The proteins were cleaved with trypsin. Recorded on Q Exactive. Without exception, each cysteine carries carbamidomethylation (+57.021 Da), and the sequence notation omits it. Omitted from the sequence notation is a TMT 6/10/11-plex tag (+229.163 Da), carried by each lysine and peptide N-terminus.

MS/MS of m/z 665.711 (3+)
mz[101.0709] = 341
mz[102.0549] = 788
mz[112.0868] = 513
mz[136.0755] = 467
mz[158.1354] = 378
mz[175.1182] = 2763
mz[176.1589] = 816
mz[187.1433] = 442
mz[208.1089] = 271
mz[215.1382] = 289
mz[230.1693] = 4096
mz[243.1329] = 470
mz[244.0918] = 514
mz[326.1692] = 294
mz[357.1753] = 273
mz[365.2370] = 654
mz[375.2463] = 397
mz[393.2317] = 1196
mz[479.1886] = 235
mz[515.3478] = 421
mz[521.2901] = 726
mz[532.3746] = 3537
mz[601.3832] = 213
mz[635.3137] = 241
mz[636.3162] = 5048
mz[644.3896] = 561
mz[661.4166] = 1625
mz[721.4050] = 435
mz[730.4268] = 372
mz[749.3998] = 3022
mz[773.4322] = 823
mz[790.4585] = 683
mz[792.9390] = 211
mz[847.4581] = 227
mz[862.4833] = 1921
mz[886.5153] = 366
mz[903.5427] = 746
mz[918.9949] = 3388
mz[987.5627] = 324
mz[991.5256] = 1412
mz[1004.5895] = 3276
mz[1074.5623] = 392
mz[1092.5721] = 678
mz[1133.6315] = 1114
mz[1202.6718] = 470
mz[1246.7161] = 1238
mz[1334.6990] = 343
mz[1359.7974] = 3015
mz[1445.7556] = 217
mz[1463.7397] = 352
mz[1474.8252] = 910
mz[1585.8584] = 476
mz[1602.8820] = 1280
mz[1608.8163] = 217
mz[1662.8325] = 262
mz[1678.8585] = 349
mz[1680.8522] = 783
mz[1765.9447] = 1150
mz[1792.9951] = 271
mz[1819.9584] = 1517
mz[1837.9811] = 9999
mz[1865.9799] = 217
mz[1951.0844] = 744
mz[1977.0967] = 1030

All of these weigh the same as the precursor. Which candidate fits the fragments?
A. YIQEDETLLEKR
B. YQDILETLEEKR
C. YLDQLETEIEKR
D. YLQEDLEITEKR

B, sequence YQDILETLEEKR. The counts of b and y ions that match are 7 for A, 20 for B, 15 for C and 9 for D.

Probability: 0.99
Identified fragments:
636.3162,b3
230.1693,tag ion
532.3746,y2
1004.5895,y6
749.3998,b4
1359.7974,y9
175.1182,y1
862.4833,b5
661.4166,y3
991.5256,b6
1602.8820,y11
1246.7161,y8
393.2317,b1
1133.6315,y7
1474.8252,y10
773.4322,y4-NH3
102.0549,immonium E
903.5427,y5
521.2901,b2
790.4585,y4
1092.5721,b7
365.2370,a1
644.3896,y3-NH3
244.0918,internal QD
112.0868,immonium R-NH3
1585.8584,y11-NH3
243.1329,internal LE
136.0755,immonium Y
187.1433,internal TL-CO
721.4050,a4
515.3478,y2-NH3
1074.5623,b7-H2O
886.5153,y5-NH3
1463.7397,b10
1334.6990,b9
101.0709,immonium Q
987.5627,y6-NH3
215.1382,internal TL
357.1753,internal QDI
792.9390,y11-H2O++